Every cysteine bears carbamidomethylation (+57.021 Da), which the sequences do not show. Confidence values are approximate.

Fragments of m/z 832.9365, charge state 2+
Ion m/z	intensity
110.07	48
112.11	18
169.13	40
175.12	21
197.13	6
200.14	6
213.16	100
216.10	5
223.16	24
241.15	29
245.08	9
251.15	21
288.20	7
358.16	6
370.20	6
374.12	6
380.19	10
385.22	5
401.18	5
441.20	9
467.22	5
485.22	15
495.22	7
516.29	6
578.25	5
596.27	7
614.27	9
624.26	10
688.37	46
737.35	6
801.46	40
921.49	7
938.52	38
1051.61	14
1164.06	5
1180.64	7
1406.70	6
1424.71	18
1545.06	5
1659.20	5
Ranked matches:
1. (+26.02)-TLEDELHIATNNLR, 0.75
Observed mass: 1663.858 Da
Fragment annotation: {"H immonium": 110.07, "y1": 175.12, "a2": 213.16, "TN internal": 216.10, "LH-CO internal": 223.16, "b2": 241.15, "ED internal": 245.08, "LH internal": 251.15, "y2": 288.20, "LED internal": 358.16, "b3": 370.20, "EDE internal": 374.12, "ELH internal": 380.19, "y3-NH3": 385.22, "ATNN internal": 401.18, "b4": 485.22, "DELH internal": 495.22, "y4": 516.29, "b5": 614.27, "y6": 688.37, "y7": 801.46, "y8-NH3": 921.49, "y8": 938.52, "y9": 1051.61, "y10": 1180.64, "y12-H2O": 1406.70, "y12": 1424.71}

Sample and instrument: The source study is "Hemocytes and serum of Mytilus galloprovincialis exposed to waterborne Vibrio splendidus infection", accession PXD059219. Species of origin: Mytilus galloprovincialis. Conditions of this sample: run type: fraction series; material: hemocytes; tmt mix: 5 control and 5 Vibrio splendidus infected pools; fraction: high pH fraction 2. Proteins were digested with trypsin. What were the spectra measured on? LTQ Orbitrap Elite.